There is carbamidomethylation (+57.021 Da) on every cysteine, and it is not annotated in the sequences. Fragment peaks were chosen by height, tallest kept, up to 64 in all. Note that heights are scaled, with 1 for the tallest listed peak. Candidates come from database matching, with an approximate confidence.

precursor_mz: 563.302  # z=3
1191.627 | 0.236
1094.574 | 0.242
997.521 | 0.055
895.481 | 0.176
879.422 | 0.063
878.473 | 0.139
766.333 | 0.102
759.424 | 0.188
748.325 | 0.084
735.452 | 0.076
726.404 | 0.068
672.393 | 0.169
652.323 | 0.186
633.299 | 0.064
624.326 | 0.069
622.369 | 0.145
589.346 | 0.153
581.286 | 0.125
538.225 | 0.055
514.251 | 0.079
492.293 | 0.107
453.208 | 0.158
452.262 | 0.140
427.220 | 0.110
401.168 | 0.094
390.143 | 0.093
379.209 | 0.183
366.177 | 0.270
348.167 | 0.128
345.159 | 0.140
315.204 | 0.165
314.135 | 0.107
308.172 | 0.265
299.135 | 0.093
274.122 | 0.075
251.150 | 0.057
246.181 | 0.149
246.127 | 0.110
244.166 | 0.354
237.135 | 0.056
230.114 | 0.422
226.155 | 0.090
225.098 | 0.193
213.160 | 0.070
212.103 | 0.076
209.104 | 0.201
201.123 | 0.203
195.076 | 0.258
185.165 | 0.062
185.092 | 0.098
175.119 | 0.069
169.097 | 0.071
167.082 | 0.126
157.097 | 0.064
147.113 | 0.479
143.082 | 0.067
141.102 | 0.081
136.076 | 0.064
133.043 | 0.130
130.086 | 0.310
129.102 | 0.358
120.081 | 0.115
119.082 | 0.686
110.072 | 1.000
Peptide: AAVPSAPPAAEHPGFLR
Conf.: 99%
Runners-up: none found
Chemical formula: C77H118N22O21 | Theoretical neutral mass: 1686.8842 Da | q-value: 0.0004 | Residues the ladder does not order: V3-A6, A9-E11, G14-L16
Peaks accounted for: 110.07 (imm H), 120.08 (imm F), 143.08 (b2), 175.12 (y1), 492.29 (y4), 589.35 (y5), 726.40 (y6), 997.52 (y9), 1094.57 (y10), 1191.63 (y11)

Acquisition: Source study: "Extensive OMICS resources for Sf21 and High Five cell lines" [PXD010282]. Species listed for the study: Spodoptera frugiperda and Trichoplusia ni. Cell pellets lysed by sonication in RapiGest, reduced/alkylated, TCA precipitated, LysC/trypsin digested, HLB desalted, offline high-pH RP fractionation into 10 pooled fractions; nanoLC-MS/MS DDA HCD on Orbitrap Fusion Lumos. Sample conditions: strain: Sf21; material: cells; extract: tryptic peptides, high pH reversed-phase prefractionated; method: MaxQuant Andromeda peak list, HCD FTMS. Protease: trypsin. Processing: isotope clusters collapsed and converted to charge 1; other peaks left as measured.